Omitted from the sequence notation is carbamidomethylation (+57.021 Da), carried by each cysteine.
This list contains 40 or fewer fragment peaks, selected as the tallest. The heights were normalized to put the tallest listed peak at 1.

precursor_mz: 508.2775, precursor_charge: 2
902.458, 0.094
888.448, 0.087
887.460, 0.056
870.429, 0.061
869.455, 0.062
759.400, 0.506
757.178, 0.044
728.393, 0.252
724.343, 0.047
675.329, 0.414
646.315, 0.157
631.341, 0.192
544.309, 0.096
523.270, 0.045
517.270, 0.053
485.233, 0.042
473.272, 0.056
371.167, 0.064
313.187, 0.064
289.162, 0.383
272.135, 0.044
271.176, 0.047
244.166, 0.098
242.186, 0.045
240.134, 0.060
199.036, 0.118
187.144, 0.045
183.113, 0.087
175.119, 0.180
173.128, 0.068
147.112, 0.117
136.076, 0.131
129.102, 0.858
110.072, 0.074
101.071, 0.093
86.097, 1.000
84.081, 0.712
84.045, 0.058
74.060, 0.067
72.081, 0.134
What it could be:
  KQIEIDNR | strong
Modifications: none | Precursor mass error: -5.3 ppm | Matched intensity: 50% | Backbone bonds with an ion: 6 of 7 | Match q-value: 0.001 | From protein: small monomeric GTPase (G4VE67) | Observed mass: 1014.540 Da | Order not shown by the fragments: I5-D6
Peak labels:
84.045,imm E-H2O
84.081,imm K-NH3
86.097,imm L/I
101.071,imm Q
175.119,y_1
240.134,b_2-NH3
272.135,y_2-NH3
289.162,y_2
517.270,y_4
646.315,y_5
759.400,y_6
869.455,y_7-H2O
870.429,y_7-NH3
887.460,y_7
Likely also present: ISSPSATQPK, 2+, precursor 508.28. Ions: y_1 147.112, y_2 244.166, y_4 473.272, y_5 544.309, y_6 631.341, y_7 728.393, y_9 902.458

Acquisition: Taxon: Schistosoma mansoni. Sample details: material: esophageal fragment; time: adult, 45 days after mouse infection. Protease: trypsin.